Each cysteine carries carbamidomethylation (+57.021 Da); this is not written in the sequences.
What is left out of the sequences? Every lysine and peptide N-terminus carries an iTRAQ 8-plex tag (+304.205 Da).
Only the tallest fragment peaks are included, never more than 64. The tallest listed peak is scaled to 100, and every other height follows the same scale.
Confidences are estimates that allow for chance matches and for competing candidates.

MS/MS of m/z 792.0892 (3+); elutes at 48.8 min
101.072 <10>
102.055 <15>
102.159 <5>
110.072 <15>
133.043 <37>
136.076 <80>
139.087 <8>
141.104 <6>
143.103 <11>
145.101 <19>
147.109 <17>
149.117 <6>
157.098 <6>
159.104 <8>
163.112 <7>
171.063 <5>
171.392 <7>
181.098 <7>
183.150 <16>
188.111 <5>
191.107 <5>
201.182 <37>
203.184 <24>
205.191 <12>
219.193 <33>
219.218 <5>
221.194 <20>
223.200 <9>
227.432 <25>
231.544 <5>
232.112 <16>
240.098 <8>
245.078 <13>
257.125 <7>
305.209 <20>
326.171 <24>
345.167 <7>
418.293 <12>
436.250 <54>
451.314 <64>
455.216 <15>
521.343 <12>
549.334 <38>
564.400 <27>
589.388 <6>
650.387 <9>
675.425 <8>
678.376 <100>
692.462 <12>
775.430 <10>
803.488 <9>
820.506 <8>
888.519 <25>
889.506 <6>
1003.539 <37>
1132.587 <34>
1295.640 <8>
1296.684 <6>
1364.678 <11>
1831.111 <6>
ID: MIEPIDEYCVQQLK [high, 99%]
Modifications: only the fixed ones | Theoretical neutral mass: 2373.2534 Da | Precursor mass error: -3.2 ppm | Share of listed intensity explained: 61% | Bond coverage: 12 of 13 | Cleavage: one end was not made by the enzyme
Peak annotations: 101.072 immonium Q, 102.055 immonium E, 133.043 immonium C(cam), 136.076 immonium Y, 245.078 DE internal, 257.125 QQ internal, 305.209 tag ion, 326.171 PID internal, 436.250 b1, 451.314 y1, 521.343 a2, 549.334 b2, 564.400 y2, 650.387 a3, 675.425 y3-NH3, 678.376 b3, 692.462 y3, 775.430 b4, 803.488 y4-NH3, 820.506 y4, 888.519 b5, 1003.539 b6, 1132.587 b7, 1295.640 b8

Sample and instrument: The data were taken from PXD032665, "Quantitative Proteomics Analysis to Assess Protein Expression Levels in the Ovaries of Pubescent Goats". The specimen is from Capra hircus. Sample conditions: strain: Anhui white goat; material: ovary; itraq mix: prepubertal and pubertal ovaries. Enzyme: trypsin. Instrument: Q Exactive HF.